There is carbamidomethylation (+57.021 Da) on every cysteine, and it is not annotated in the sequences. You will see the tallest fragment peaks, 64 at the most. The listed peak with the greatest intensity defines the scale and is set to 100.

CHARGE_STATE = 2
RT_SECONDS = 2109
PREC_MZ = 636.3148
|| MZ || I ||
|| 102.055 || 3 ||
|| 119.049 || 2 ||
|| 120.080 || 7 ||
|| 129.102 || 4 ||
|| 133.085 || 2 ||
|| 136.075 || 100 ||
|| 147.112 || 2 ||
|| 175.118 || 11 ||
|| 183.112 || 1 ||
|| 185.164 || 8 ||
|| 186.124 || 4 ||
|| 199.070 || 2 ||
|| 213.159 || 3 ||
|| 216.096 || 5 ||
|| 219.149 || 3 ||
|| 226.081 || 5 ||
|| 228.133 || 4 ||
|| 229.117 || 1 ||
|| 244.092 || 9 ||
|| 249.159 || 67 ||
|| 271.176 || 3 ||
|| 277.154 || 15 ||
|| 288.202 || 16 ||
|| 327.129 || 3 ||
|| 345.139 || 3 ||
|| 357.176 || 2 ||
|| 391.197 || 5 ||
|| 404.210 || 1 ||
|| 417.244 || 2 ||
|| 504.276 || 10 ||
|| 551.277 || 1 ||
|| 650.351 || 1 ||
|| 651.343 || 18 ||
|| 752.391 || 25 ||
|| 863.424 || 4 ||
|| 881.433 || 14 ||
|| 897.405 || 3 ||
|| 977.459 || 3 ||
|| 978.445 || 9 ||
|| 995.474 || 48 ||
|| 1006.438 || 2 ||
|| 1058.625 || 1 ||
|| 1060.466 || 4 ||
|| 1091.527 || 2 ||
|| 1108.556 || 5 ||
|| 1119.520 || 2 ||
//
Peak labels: y1 +R = 175.118, y2 +L = 288.202, y3 +E = 417.244, y4 +S = 504.276, y5 +F = 651.343, y6 +T = 752.391, y7 +E = 881.433, y8 +N = 995.474, y9 +L = 1108.556, b2 +YL = 277.154, b3 +N = 391.197, y2-NH3 = 271.176, y7-H2O = 863.424, y8-H2O = 977.459, y8-NH3 = 978.445, y9-NH3 = 1091.527, a2 = 249.159, int. NE-CO = 216.096, int. NE-H2O = 226.081, int. LN = 228.133, int. NE = 244.092, int. NET-H2O = 327.129, int. NET = 345.139, int. LNE = 357.176, Imm-E = 102.055, Imm-F = 120.080, Imm-Y = 136.075
Best match: YLNETFSELR
Assignment confidence: confident, 99%
Mods: none; Formula: C57H86N14O19; Monoisotopic mass: 1270.6194 Da; Precursor error: -3.4 ppm; Matched intensity: 89%; Bond coverage: 9 of 9; Protein: Multifunctional protein CAD (CAD, P27708); Position in protein: 1558-1567; Order not fixed by the main ion series: none

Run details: Sample: Homo sapiens. Experimental condition: run type: fraction series; strain: HCCLM3; material: cells; health: hepatocellular carcinoma; method: Q Exactive, data-dependent LC-MS/MS. Peptides were fragmented with HCD.